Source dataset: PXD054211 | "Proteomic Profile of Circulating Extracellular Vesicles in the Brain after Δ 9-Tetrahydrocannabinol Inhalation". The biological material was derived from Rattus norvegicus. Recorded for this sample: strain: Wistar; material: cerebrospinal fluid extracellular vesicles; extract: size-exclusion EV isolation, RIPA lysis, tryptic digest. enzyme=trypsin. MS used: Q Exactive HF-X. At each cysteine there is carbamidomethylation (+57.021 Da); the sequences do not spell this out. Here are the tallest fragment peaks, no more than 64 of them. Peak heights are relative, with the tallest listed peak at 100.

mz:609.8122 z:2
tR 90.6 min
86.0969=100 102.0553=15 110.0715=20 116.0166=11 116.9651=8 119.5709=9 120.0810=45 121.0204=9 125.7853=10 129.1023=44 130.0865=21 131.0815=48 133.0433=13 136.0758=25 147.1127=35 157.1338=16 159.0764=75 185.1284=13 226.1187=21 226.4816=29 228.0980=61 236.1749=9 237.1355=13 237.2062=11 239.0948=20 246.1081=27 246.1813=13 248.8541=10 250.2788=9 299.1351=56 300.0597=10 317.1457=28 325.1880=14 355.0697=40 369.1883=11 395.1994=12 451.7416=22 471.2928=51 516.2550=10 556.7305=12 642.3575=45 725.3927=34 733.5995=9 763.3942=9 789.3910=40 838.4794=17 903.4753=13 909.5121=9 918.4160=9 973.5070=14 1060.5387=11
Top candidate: SASAIM(ox)GNPQVK (confident)
Modifications: oxidation on M6
Calculated monoisotopic mass: 1217.6074 Da
Bond coverage: 8 of 11
From protein: Hemoglobin subunit beta-2 (P11517)
Position in protein: 51-62
Cleavage: one end was not made by the enzyme
Labelled peaks: 86.10 is Imm-L/I | 129.10 is y1-H2O | 130.09 is y1-NH3 | 131.08 is a2 | 147.11 is y1 | 157.13 is int. AI-CO | 159.08 is b2 | 185.13 is int. AI | 226.12 is int. PQ | 228.10 is b3-H2O | 246.11 is b3 | 246.18 is y2 | 299.14 is b4-H2O | 317.15 is b4 | 325.19 is int. PQV | 395.20 is y7^2 | 451.74 is y8^2 | 471.29 is y4 | 642.36 is y6 | 725.39 is y7-CH4SO | 789.39 is y7 | 838.48 is y8-CH4SO | 909.51 is y9-CH4SO | 973.51 is y9 | 1060.54 is y10